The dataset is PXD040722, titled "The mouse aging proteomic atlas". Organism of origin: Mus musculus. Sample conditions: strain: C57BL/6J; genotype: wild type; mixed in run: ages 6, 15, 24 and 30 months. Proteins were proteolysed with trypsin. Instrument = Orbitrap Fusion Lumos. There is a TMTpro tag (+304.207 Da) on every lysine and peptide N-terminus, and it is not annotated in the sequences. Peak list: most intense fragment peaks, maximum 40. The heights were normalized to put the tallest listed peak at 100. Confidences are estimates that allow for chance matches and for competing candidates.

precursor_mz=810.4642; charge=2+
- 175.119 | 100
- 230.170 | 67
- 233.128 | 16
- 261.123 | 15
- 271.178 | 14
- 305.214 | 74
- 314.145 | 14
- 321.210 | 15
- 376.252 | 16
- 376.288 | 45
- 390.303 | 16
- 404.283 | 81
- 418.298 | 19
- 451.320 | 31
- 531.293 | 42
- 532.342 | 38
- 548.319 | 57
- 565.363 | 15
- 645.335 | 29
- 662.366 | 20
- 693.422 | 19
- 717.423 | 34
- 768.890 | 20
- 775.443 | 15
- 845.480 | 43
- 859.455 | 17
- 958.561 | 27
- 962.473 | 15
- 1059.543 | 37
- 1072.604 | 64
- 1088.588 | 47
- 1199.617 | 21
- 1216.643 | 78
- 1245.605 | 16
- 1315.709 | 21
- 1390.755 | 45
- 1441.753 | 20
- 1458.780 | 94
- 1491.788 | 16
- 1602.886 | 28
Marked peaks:
m/z 175.119: y(1)+
m/z 233.128: internal PY-CO
m/z 261.123: internal PY
m/z 271.178: y(2)-NH3+
m/z 305.214: tag ion
m/z 314.145: internal QGQ
m/z 376.288: a(1)+
m/z 404.283: b(1)+
m/z 531.293: y(4)-NH3+
m/z 532.342: b(2)+
m/z 548.319: y(4)+
m/z 645.335: y(5)-NH3+
m/z 662.366: y(5)+
m/z 717.423: b(4)+
m/z 775.443: y(6)+
m/z 845.480: b(5)+
m/z 958.561: b(6)+
m/z 1072.604: b(7)+
m/z 1088.588: y(9)+
m/z 1199.617: y(10)-NH3+
m/z 1216.643: y(10)+
m/z 1315.709: b(9)-NH3+
Sequences that fit:
1. VQGQQLNPYLR (very high, 99%)
Modified residues: only the fixed ones
Precursor mass error: +1.4 ppm
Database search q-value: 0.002
Species: Mus musculus
Cleavage: one end was not made by the enzyme
Residues the ladder does not order: G3-Q4, P8-L10